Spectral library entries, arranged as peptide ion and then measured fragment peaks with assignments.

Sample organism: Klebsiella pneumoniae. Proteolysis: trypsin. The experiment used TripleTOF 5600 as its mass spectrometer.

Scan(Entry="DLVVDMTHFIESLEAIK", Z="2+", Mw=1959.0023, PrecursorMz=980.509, peak_list=[(1629.7797,34,"b14"),(1533.7540,102,"y13"),(1387.6483,99,"b12"),(1369.6405,86,"b12-H2O"),(1302.6108,78),(1300.6248,91,"b11"),(1287.6973,79,"y11"),(1274.5825,59),(1203.5490,59),(1187.6420,83),(1186.6544,116,"y10"),(1172.5903,88,"b10 13C"),(1171.5957,84,"b10"),(1058.4935,158,"b9"),(1049.5920,169,"y9"),(1041.5306,55),(1040.5310,33),(1028.4999,69),(928.4315,63),(927.4529,111),(911.4282,77,"b8"),(902.5199,103,"y8"),(893.4196,84,"b8-H2O"),(874.3830,66),(789.4340,101,"y7"),(756.3539,71,"b7-H2O"),(745.3370,68),(731.3232,71),(660.3942,119,"y6"),(643.3306,34),(632.2535,72),(542.2830,68,"b5"),(508.0063,162),(485.1831,59,"internal DMTH"),(480.2468,33),(460.2739,81,"y4"),(428.0371,322),(410.0266,105),(401.2020,67,"internal SLEA"),(386.1835,76,"internal THF"),(383.1917,34),(331.2341,176,"y3"),(330.1673,77,"internal IES"),(330.0604,195),(328.1873,495,"b3"),(314.1718,179,"internal VVD"),(312.1549,67,"internal IES-H2O"),(312.0493,107),(285.1336,64,"internal HF"),(283.1665,64),(260.1965,151,"y2"),(243.1347,73,"internal IE"),(239.1139,66,"internal TH"),(229.1186,999,"b2"),(201.1236,777,"a2"),(183.1125,33),(175.1184,55),(173.1288,65),(171.1495,33),(159.0914,49),(147.1130,287,"y1"),(143.1185,36),(136.0758,86),(136.0620,867)])
Confidence in the match: 99%